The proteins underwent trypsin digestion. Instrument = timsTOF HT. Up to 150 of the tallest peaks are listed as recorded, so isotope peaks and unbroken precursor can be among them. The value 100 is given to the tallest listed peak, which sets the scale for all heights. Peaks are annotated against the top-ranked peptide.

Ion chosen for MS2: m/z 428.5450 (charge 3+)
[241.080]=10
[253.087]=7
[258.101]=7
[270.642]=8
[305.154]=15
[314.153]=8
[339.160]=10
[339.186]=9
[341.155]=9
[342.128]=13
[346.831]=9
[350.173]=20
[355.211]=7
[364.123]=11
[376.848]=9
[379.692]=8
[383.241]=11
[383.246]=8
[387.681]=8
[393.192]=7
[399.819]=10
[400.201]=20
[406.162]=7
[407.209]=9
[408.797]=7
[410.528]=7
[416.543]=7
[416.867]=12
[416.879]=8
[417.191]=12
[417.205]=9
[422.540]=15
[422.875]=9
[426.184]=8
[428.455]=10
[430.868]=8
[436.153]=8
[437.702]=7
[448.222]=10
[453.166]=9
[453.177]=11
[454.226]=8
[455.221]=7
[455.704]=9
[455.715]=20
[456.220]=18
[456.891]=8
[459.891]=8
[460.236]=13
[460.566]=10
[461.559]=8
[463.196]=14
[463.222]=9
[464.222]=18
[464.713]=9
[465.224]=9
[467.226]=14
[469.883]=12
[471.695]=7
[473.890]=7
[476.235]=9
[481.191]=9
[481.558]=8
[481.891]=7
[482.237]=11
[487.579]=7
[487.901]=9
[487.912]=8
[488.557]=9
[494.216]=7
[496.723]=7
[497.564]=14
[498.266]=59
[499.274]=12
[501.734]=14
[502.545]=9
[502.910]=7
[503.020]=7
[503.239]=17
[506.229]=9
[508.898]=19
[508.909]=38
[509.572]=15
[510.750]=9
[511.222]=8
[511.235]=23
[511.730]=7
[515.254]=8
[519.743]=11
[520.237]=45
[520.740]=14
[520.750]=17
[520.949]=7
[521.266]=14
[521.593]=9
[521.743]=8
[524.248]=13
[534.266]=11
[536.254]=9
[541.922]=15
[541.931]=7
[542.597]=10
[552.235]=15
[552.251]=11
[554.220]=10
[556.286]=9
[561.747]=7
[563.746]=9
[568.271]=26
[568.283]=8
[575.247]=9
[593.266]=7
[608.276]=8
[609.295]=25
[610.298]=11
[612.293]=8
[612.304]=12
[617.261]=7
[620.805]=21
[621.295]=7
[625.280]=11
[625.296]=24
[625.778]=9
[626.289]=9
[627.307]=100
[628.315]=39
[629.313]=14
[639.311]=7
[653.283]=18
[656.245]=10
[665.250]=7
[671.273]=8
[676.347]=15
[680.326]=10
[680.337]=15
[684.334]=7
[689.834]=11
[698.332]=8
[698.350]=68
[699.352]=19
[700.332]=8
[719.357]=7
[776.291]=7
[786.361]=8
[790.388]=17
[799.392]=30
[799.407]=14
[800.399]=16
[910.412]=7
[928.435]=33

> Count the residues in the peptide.
It has 11 residues.

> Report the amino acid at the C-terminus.
Lysine (K)

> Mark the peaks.
383.241 y3+, 498.266 y4+, 627.307 y5+, 314.153 y5++, 698.350 y6+, 799.392 y7+, 400.201 y7++, 928.435 y8+, 464.713 y8++, 786.361 b7+, 609.295 y5-H2O+, 305.154 y5-H2O++, 680.337 y6-H2O+, 910.412 y8-H2O+, 455.715 y8-H2O++, 519.743 y9-H2O++, 520.237 y9-NH3++, 339.160 b3-NH3+, 467.226 b4-H2O+, 568.271 b5-H2O+, 639.311 b6-H2O+, 511.222 b9-NH3++, 422.540 p-H2O+++, 422.875 p-H2O+++ 13C, 456.220 y8-H2O++ 13C, 499.274 y4+ 13C, 520.740 y9-NH3++ 13C, 610.298 y5-H2O+ 13C, 628.315 y5+ 13C, 629.313 y5+ 13C2, 699.352 y6+ 13C, 800.399 y7+ 13C

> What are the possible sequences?
QVQETAEDHVK
Reliability: 99%
Alternatives: n/a

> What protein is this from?
Tetratricopeptide repeat protein (NEF87_002794, A0ABY6HSM3), residues 122 to 132.

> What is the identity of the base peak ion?
The ion y5+ gives the peak at m/z 627.307; it corresponds to the last 5 residues (EDHVK), charge 1+.

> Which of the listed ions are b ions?
b7.

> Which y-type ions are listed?
y3, y4, y5, y6, y7 and y8.